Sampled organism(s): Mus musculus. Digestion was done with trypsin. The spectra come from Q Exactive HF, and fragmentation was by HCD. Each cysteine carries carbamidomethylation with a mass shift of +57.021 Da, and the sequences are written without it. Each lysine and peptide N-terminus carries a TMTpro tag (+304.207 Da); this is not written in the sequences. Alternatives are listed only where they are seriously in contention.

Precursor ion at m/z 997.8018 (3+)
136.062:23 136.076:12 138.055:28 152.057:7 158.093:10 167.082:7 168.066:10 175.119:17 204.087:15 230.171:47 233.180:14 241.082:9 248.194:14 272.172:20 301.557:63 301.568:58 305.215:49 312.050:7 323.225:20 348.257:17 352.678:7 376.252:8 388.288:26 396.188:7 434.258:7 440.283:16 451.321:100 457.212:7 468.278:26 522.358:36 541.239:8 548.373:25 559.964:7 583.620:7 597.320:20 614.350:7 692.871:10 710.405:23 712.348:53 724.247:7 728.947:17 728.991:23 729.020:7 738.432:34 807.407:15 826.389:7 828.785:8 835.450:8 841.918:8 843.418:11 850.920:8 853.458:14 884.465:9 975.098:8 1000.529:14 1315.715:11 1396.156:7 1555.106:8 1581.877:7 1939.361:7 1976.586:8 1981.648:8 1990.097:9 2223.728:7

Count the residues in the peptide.
Residue count: 17.

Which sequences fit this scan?
YEDNKGS[Phospho]NDS[Phospho]IFDSEAK (0.99)

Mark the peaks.
ion	m/z
imm(Y)	136.076
whole tag	305.215
a1	440.283
y1	451.321
b1	468.278
y2	522.358
b2	597.320
b7-98^2	692.871
b3	712.348
y4	738.432
b9-98^2	807.407
b4	826.389
y5-18	835.450
y5	853.458
y6	1000.529
b6	1315.715

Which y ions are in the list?
y1, y2, y4, y5 and y6.